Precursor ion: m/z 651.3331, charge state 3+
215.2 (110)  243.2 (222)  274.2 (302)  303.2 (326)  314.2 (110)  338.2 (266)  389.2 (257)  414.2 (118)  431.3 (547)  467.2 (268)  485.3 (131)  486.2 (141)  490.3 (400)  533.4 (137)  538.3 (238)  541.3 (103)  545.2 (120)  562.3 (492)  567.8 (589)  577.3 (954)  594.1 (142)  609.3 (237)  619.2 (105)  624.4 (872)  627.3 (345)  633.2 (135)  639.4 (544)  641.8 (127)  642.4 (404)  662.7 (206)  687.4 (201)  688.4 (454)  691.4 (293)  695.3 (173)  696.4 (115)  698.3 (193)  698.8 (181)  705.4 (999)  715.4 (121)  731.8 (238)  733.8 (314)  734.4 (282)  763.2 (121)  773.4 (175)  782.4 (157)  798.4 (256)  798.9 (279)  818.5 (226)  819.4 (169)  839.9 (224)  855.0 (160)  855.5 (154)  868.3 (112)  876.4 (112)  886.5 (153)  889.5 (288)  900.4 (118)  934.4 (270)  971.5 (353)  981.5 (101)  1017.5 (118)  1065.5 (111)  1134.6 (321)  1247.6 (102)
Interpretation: AITKEEVEAYLQSTDVR (0.99)
Modified residues: none
Elemental formula: C84H138N22O31
Theoretical neutral mass: 1950.9898 Da
Share of listed intensity explained: 46%
Backbone bonds with an ion: 10 of 16
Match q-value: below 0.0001
Protein: DUF6815 domain-containing protein (AB1Y20_023403, A0AB34JDR4)
Location: 2-18
Species: Prymnesium parvum
Fragment assignments:
215.2 (110)(none)  243.2 (222)(none)  274.2 (302)(y2)  303.2 (326)(none)  314.2 (110)(none)  338.2 (266)(none)  389.2 (257)(y3)  414.2 (118)(b4)  431.3 (547)(none)  467.2 (268)(none)  485.3 (131)(none)  486.2 (141)(b9^2)  490.3 (400)(y4)  533.4 (137)(none)  538.3 (238)(none)  541.3 (103)(none)  545.2 (120)(none)  562.3 (492)(none)  567.8 (589)(b10^2)  577.3 (954)(y5)  594.1 (142)(none)  609.3 (237)(none)  619.2 (105)(none)  624.4 (872)(b11^2)  627.3 (345)(none)  633.2 (135)(none)  639.4 (544)(none)  641.8 (127)(none)  642.4 (404)(none)  662.7 (206)(none)  687.4 (201)(y6-H2O)  688.4 (454)(b12^2)  691.4 (293)(none)  695.3 (173)(none)  696.4 (115)(none)  698.3 (193)(none)  698.8 (181)(none)  705.4 (999)(y6)  715.4 (121)(none)  731.8 (238)(b13^2)  733.8 (314)(none)  734.4 (282)(none)  763.2 (121)(none)  773.4 (175)(b14-H2O^2)  782.4 (157)(b14^2)  798.4 (256)(none)  798.9 (279)(none)  818.5 (226)(y7)  819.4 (169)(none)  839.9 (224)(b15^2)  855.0 (160)(none)  855.5 (154)(none)  868.3 (112)(none)  876.4 (112)(none)  886.5 (153)(none)  889.5 (288)(b16^2)  900.4 (118)(b8)  934.4 (270)(none)  971.5 (353)(b9)  981.5 (101)(y8)  1017.5 (118)(none)  1065.5 (111)(none)  1134.6 (321)(b10)  1247.6 (102)(b11)

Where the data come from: The sample was sourced from Prymnesium parvum. Sample details: strain: 12B1; material: lyophilized cell pellet; extract: tryptic peptides (urea/SDS lysate). Protease: trypsin. Instrument = Orbitrap Fusion; fragmentation = CID. Expect fragment mass errors of up to 0.5 m/z.